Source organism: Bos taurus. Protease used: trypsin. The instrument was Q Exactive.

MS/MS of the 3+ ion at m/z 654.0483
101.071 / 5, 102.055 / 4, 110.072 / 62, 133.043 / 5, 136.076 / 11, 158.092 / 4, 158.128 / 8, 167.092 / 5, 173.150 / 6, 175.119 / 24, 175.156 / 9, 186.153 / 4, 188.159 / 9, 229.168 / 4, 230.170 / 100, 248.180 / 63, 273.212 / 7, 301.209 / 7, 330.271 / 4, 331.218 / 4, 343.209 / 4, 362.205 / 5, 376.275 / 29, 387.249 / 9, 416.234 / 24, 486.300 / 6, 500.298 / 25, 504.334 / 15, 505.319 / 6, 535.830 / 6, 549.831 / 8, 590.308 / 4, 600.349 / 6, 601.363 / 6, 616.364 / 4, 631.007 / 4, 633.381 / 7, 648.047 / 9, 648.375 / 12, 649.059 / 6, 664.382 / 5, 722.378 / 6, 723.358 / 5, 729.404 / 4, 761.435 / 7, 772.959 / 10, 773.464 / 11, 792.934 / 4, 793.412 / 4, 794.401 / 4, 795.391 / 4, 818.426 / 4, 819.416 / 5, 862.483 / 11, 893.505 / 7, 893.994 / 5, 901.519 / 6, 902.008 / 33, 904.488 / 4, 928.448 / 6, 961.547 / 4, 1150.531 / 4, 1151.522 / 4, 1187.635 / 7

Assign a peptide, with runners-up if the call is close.
[TMT6plex]-ADK[TMT6plex]PEVTQEQK[TMT6plex] (confidence 99%)

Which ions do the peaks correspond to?
imm. Q: 101.071
imm. E: 102.055
intact tag: 230.170
a1: 273.212
b1: 301.209
y1: 376.275
b3++: 387.249
b2: 416.234
b5++: 500.298
y2: 504.334
b6++: 549.831
b7++: 600.349
y3: 633.381
prec-H2O+++: 648.047
prec-NH3+++: 648.375
b8++: 664.382
y4: 761.435
y9++: 772.959
y9++ isotope: 773.464
b10++: 792.934
y5: 862.483
y6: 961.547
y8: 1187.635

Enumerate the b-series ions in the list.
b1, b2, b3, b5, b6, b7, b8 and b10.

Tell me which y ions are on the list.
y1, y2, y3, y4, y5, y6, y8 and y9.

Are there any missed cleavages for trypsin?
It has none.

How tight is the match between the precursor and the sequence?
Calculation gives m/z 654.0488, hence an error of -0.7 ppm.